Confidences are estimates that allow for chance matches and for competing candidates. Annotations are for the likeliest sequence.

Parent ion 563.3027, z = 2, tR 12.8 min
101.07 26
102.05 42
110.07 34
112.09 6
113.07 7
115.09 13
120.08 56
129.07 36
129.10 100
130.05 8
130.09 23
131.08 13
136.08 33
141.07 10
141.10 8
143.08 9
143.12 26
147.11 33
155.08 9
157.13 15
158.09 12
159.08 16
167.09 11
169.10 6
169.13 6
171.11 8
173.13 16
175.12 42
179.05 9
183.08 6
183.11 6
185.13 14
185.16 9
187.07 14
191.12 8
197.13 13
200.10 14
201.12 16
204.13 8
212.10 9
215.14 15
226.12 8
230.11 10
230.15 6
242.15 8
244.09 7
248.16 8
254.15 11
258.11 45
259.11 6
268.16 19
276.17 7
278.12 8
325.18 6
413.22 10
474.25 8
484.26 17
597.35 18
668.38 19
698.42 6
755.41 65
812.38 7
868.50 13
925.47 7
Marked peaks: {"175.12": "y1", "276.17": "y2", "413.22": "y3", "484.26": "y4", "597.35": "y5", "668.38": "y6", "755.41": "y7", "868.50": "y8", "129.07": "b2", "258.11": "b3", "158.09": "y1-NH3", "101.07": "a2", "230.11": "a3", "102.05": "imm. E", "110.07": "imm. H", "112.09": "imm. R-NH3"}
Proposed peptides:
#1 AGEISALAHTR [near certain]
Theoretical neutral mass: 1124.5938 Da
Precursor mass error: -2.6 ppm
Cleavages seen: 9 of 10
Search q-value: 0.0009
Order taken from the database: A1-G2

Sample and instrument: Proteolysis was carried out with trypsin. The mass spectrometer used was Q Exactive HF, with HCD as the fragmentation method.